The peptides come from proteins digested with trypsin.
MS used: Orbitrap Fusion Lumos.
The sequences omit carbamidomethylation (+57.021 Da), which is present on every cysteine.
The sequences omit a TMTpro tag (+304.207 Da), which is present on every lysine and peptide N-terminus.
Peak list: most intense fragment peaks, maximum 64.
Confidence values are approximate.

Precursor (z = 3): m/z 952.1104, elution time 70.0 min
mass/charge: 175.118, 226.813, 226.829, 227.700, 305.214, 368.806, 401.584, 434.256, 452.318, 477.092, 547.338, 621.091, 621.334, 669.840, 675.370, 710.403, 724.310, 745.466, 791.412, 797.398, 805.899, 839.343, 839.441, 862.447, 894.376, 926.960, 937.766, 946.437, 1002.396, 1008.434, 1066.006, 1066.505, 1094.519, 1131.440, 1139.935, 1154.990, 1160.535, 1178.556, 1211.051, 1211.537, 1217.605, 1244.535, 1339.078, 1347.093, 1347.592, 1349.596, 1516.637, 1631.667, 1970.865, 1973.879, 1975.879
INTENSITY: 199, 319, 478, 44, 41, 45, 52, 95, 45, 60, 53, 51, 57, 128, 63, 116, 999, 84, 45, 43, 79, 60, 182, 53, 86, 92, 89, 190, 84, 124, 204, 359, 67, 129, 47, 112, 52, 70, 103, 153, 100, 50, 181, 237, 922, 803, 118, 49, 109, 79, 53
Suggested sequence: ELYEVERDGNTIEYDGMTMER [99%]
Molecular formula: C114[13C]7H189N29[15N]2O44S2 | Precursor error: -1.0 ppm | Share of listed intensity explained: 44% | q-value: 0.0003 | Stretches of unproven order: V5-E6, G9-T11, M17-E20
Fragment annotation: 175.118 = y1 | 305.214 = intact tag | 434.256 = b1 | 547.338 = b2 | 669.840 = b8++ | 710.403 = b3 | 724.310 = y6 | 805.899 = b11++ | 839.343 = y7 | 839.441 = b4 | 862.447 = b12++ | 894.376 = y15++ | 926.960 = b13++ | 946.437 = prec-NH3+++ | 1002.396 = y8 | 1008.434 = y17++ | 1066.006 = b15++ | 1066.505 = b15++ isotope | 1094.519 = b16++ | 1131.440 = y9 | 1244.535 = y10 | 1516.637 = y13 | 1631.667 = y14